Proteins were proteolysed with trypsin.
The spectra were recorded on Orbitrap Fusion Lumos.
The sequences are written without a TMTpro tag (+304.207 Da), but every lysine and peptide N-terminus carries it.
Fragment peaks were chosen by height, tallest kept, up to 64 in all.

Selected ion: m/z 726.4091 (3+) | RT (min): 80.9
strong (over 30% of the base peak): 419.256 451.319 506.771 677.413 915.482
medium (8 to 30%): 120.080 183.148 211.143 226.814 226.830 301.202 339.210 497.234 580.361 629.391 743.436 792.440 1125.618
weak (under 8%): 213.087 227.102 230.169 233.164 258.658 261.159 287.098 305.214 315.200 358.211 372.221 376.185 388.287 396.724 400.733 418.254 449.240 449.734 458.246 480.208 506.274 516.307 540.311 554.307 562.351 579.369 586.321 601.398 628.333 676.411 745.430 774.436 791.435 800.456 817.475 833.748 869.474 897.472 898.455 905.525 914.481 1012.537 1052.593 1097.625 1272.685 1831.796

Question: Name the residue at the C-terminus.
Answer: Lysine (K)

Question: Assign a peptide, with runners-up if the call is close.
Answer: NPINGDPIFLDPEK
Assignment confidence: 0.99

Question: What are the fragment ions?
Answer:
Imm-F: 120.080
internal PI-CO: 183.148
internal PI: 211.143
internal DP: 213.087
internal PE: 227.102
internal IF-CO: 233.164
internal IF: 261.159
internal NGD: 287.098
cleaved tag: 305.214
y3++: 339.210
internal PIF: 358.211
internal FLD: 376.185
y4++: 396.724
b1: 419.256
y1: 451.319
internal PINGD: 497.234
b2: 516.307
y2-H2O: 562.351
y2: 580.361
internal PIFLD: 586.321
a3: 601.398
b3: 629.391
y3: 677.413
b4: 743.436
y4-H2O: 774.436
y4: 792.440
b5: 800.456
b6-H2O: 897.472
b6-NH3: 898.455
y5: 905.525
b6: 915.482
b7: 1012.537
y6: 1052.593
a8: 1097.625
b8: 1125.618
b9: 1272.685

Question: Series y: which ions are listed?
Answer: y1, y2, y3, y4, y5 and y6.

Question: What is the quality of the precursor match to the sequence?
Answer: That is an error of +1.4 ppm, since the calculated m/z is 726.4081.

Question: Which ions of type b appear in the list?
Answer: b1, b2, b3, b4, b5, b6, b7, b8 and b9.

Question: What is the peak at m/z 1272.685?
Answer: The identity of the m/z 1272.685 peak is b9: the first 9 residues (NPINGDPIF), charge 1+.